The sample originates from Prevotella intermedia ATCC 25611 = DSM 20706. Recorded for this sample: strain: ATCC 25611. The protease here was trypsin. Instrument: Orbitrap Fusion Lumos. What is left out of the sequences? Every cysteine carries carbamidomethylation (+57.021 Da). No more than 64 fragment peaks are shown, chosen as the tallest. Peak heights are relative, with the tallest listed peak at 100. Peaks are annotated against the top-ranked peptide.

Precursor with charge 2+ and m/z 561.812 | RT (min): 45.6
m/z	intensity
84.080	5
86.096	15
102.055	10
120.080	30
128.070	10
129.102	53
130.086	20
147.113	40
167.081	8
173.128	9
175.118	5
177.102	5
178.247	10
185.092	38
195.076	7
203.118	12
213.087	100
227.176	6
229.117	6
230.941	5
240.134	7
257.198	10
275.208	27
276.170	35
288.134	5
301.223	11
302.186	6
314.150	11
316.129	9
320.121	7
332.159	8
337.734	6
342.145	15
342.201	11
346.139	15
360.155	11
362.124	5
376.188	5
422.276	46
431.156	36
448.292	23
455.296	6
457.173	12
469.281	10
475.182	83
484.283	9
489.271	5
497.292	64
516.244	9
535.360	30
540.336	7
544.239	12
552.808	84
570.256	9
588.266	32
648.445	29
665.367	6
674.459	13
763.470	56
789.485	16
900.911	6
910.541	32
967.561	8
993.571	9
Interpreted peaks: 84.08 is imm. K-NH3, 86.10 is imm. L/I, 102.06 is imm. E, 120.08 is imm. F, 128.07 is a1, 129.10 is y1-H2O, 130.09 is y1-NH3, 147.11 is y1, 185.09 is a2, 195.08 is b2-H2O, 213.09 is b2, 227.18 is internal LI, 229.12 is internal DL, 257.20 is y2-H2O, 275.21 is y2, 276.17 is internal FK, 320.12 is internal GFD, 332.16 is a3, 342.15 is b3-H2O, 342.20 is internal DLI, 360.16 is b3, 376.19 is internal FDL, 422.28 is y3, 457.17 is b4-H2O, 475.18 is b4, 484.28 is y8(2+), 489.27 is internal FDLI, 535.36 is y4, 552.81 is precursor-H2O(2+), 570.26 is b5-H2O, 588.27 is b5, 648.45 is y5, 763.47 is y6, 910.54 is y7, 967.56 is y8
Leading candidate: (+26.02)-EGFDLIFKK - 0.80
Neutral mass: 1121.609 Da